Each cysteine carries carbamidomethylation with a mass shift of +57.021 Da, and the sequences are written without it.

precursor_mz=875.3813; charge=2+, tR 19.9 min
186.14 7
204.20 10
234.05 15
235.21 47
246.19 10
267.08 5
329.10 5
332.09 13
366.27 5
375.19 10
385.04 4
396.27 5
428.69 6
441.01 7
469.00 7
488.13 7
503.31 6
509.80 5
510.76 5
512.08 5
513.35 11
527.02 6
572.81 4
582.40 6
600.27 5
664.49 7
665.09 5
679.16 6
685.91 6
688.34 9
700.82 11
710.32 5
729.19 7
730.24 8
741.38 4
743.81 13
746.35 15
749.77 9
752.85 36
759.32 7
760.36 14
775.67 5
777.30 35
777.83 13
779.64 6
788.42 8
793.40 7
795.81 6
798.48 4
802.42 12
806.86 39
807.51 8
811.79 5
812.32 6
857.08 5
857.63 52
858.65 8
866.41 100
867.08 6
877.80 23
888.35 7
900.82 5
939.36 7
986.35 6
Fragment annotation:
- y2 +VK, 246.19
- y3 +E, 375.19
- y7, 857.63
- y8 +E, 986.35
- y12 2+, 700.82
- y14 2+ +PD, 806.86
- b2 +HP, 235.21
- b12 2+, 688.34
- b13 2+ +E, 752.85
- b14 2+ +V, 802.42
- b3-H2O, 332.09
- b7-H2O, 746.35
- precursor-H2O 2+, 866.41
- y7 iso1, 858.65
First choice: HPDEDAVESEEHEVK [0.99]
Modifications: none
Molecular formula: C72H108N20O31
Theoretical neutral mass: 1748.7489 Da
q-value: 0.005
Taxon: Mus musculus
Observed mass: 1748.748 Da
Residues whose order the peaks leave open: E4-V7, S9-H12

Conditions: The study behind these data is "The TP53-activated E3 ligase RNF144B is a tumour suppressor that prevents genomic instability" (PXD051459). Sample origin: Mus musculus. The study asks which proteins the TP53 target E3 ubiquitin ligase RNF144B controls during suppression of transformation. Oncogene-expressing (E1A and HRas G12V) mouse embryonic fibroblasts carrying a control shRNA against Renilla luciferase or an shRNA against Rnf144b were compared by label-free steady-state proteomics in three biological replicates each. Experimental condition: material: oncogene-expressing (E1A, HRas G12V) mouse embryonic fibroblasts; genotype: Rnf144b knockdown (shRNA); medium: DMEM with 10% FBS. Digestion was done with trypsin. MS/MS on Orbitrap Eclipse, fragmentation by HCD. Fragments were measured at unit resolution, so match them within 0.5 m/z.